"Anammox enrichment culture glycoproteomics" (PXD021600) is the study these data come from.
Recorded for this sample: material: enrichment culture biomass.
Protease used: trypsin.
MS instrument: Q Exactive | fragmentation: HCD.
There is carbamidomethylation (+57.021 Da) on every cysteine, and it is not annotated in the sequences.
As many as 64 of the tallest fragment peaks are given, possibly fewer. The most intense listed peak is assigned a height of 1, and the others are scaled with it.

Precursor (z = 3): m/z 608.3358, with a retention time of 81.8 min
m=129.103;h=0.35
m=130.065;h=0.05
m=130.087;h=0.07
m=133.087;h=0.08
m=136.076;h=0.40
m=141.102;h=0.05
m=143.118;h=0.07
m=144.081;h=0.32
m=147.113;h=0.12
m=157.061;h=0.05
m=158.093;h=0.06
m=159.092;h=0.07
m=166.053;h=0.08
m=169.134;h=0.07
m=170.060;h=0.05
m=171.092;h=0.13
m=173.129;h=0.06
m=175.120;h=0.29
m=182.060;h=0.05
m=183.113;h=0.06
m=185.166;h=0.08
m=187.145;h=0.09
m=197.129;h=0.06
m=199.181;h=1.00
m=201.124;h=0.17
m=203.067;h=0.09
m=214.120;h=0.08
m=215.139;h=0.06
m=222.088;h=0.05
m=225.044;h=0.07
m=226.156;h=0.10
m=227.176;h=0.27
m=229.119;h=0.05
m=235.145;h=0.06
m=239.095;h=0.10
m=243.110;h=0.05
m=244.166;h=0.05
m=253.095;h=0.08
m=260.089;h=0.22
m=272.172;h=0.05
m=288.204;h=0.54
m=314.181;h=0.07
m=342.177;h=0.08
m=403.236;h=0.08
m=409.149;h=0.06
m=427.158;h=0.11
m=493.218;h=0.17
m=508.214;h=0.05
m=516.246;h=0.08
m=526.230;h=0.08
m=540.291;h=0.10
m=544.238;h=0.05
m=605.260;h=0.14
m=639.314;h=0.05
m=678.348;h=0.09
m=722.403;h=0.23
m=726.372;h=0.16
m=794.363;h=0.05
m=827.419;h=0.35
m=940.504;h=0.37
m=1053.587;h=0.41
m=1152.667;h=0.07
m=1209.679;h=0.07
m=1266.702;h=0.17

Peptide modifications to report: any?
No, none to report.

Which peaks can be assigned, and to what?
158.093: y1-NH3
159.092: imm. W
173.129: internal IS-CO
175.120: y1
183.113: internal IS-H2O
187.145: internal IT-CO
197.129: internal IT-H2O
199.181: a2
201.124: internal IS
203.067: internal SD
214.120: internal GGV
215.139: internal IT
227.176: b2
229.119: internal DL
243.110: internal GAGG
253.095: internal HD
260.089: internal SDG
288.204: y2
403.236: y3
540.291: y4
726.372: y5
827.419: y6
940.504: y7
1053.587: y8
1152.667: y9
1209.679: y10
1266.702: y11

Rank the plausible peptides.
1. IISDGAGGVIITWHDLR - 99%

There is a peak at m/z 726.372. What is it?
Ion y5 is the peak at m/z 726.372: the last 5 residues (WHDLR), charge 1+.

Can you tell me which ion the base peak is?
It is a2 at m/z 199.181: the first 2 residues (II), charge 1+, minus CO.

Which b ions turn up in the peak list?
b2.

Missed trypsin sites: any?
None.